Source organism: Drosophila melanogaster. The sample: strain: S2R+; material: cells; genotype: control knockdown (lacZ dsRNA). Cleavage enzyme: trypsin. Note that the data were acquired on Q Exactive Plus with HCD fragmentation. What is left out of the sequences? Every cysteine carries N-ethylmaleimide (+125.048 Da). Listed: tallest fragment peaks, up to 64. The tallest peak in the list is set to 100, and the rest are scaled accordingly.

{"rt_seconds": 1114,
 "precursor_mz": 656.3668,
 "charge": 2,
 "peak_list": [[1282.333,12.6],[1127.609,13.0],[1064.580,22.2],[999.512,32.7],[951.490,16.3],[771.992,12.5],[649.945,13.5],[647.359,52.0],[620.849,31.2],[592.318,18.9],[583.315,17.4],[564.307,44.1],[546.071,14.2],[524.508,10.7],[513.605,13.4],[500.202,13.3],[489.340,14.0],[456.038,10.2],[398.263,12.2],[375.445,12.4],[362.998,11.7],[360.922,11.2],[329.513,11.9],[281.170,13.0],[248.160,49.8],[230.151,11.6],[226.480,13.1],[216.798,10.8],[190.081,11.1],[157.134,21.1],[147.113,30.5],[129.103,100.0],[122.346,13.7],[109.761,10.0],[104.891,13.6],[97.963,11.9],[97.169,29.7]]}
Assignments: 147.113: y1 +K, 248.160: y2 +T, 489.340: y4 +KI, 999.512: y8, 1127.609: y9 +K, 564.307: y9²⁺, 620.849: y10²⁺ +L, 951.490: b8, 1064.580: b9 +I, 583.315: b10²⁺ +T, 129.103: y1-H2O, 230.151: y2-H2O, 157.134: a2, 647.359: precursor-H2O²⁺
Shortlist: {"ALKDEHEKITK": "99%"}
Monoisotopic mass: 1310.7194 Da
Mass error: -0.3 ppm
Explained intensity: 60%
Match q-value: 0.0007
Species: Drosophila melanogaster
Precursor neutral mass: 1310.719 Da
Stretches of unproven order: D4-E7